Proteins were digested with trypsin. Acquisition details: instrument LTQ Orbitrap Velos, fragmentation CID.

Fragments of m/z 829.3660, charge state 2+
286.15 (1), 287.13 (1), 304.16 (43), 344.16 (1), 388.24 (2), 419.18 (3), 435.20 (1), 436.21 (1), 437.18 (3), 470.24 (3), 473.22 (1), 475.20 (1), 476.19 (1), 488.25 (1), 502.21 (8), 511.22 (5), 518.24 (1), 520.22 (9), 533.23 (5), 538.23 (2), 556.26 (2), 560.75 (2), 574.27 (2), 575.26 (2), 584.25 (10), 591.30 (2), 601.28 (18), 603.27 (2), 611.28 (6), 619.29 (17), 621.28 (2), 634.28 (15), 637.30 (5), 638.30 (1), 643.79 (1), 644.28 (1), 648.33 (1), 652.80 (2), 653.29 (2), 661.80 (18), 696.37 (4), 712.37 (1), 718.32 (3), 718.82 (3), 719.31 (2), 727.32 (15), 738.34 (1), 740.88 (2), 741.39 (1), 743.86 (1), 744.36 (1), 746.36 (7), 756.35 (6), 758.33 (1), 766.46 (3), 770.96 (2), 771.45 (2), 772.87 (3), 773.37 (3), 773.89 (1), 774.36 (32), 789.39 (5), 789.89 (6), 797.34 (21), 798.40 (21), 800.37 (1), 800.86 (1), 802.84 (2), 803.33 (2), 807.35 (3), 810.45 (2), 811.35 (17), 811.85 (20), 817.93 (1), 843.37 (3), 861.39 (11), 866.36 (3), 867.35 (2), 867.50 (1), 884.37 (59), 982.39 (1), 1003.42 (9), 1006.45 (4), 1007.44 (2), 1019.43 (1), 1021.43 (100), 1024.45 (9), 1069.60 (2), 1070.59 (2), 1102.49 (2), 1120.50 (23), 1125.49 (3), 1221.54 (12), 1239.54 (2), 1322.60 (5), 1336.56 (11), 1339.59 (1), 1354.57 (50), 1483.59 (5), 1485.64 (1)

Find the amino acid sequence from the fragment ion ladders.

For precursor m/z 829.3660 and charge 2+: neutral mass 1656.717 Da.

Stepping through the y ions from the C-terminus, beginning from water plus a proton (19.018):
y2 304.16: +285.14 = a gap that may be E + R, or V + W (this step gives no order)
y4 533.23: +229.07 = a gap that may be D + N (this step gives no order)
y5 634.28: +101.05 = T
y6 797.34: +163.06 = Y
y7 884.37: +87.03 = S
y8 1021.43: +137.06 = H
y9 1120.50: +99.07 = V
y10 1221.54: +101.04 = T
y11 1322.60: +101.06 = T
How far from the last y ion to MH+? 335.12 = an unread stretch

Take a proton (1.007) as the start and read the b series from the N-terminus:
b? 437.18: +436.17 = an unread stretch
b? 538.23: +101.05 = T
b? 637.30: +99.07 = V
b? 774.36: +137.06 = H
b? 861.39: +87.03 = S
b? 1024.45: +163.06 = Y
b? 1125.49: +101.04 = T
b? 1239.54: +114.05 = N
b? 1354.57: +115.03 = D
Delta mass, final b ion to full peptide (MH+ minus water): 285.14 = a gap that may be E + R, or V + W (this step gives no order)

These singly charged ions give only part of the sequence: <gap 335.12>TTVHSYTND<gap 285.14>.

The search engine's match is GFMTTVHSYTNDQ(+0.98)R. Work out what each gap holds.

335.12 = GFM (calculated 335.130)
285.14 = Q(+0.98)R (calculated 285.144)
Total: 1656.720 Da calculated, 1656.717 Da from the precursor.

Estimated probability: 99%
Assigned peaks:
286.15,y2-H2O
287.13,y2-NH3
304.16,y2
419.18,b4-H2O
437.18,b4
502.21,y8-H2O^2
511.22,y8^2
520.22,b5-H2O
533.23,y4
538.23,b5
560.75,y9^2
611.28,y10^2
619.29,b6-H2O
634.28,y5
637.30,b6
652.80,y11-H2O^2
653.29,y11-NH3^2
661.80,y11^2
718.32,y12-H2O^2
718.82,y12-H2O^2 isotope
727.32,y12^2
746.36,a7
756.35,b7-H2O
774.36,b7
797.34,y6
800.86,y13^2
861.39,b8
866.36,y7-H2O
867.35,y7-NH3
884.37,y7
1003.42,y8-H2O
1006.45,b9-H2O
1021.43,y8
1024.45,b9
1102.49,y9-H2O
1120.50,y9
1125.49,b10
1221.54,y10
1239.54,b11
1322.60,y11
1336.56,b12-H2O
1354.57,b12